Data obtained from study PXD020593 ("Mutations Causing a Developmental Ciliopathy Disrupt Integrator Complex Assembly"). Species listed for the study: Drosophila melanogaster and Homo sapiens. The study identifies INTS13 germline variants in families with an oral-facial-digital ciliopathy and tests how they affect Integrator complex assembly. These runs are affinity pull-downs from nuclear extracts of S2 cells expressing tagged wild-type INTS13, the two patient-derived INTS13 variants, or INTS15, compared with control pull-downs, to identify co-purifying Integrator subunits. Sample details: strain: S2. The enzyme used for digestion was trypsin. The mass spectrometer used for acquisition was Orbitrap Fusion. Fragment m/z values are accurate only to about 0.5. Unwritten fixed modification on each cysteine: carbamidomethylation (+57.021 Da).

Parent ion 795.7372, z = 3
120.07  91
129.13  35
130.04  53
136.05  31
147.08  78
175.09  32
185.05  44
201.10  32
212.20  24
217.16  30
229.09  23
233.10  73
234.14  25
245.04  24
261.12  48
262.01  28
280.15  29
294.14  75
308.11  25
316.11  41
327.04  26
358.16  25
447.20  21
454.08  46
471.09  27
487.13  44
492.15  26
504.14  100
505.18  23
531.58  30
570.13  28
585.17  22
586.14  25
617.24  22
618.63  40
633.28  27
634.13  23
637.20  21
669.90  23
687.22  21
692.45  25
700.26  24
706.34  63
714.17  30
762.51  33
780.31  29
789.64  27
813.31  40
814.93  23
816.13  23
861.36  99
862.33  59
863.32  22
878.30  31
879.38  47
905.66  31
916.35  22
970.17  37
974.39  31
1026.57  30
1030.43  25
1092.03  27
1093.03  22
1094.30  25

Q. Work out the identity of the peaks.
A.
- y(1) +K, 147.08
- y(4) +PME, 504.14
- y(5) +L, 617.24
- y(7) +PF, 861.36
- y(8) +I, 974.39
- y(11)^2 +DHF, 687.22
- y(15)^2, 905.66
- y(16)^2 +E, 970.17
- y(17)^2 +I, 1026.57
- y(18)^2 +M, 1092.03
- b(4), 447.20
- b(11)^2, 633.28
- b(12)^2 +F, 706.34
- b(2)-H2O, 185.05
- a(2), 175.09
- prec-H2O^3, 789.64
- Imm-F, 120.07
- y(4) iso1, 505.18
- y(7) iso1, 862.33

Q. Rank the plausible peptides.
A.
* TTMIESHVIDHFIPFLPMEK: 99%

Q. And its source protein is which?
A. Torsin-like protein (Torsin, O77277, Drosophila melanogaster), residues 260 to 279 (other genes whose proteins hold it: 1).

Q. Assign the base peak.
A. m/z 504.14: y(4), the last 4 residues (PMEK), charge 1+.

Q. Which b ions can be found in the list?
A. b4, b11 and b12.

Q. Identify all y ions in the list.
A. y1, y4, y5, y7, y8, y11, y15, y16, y17 and y18.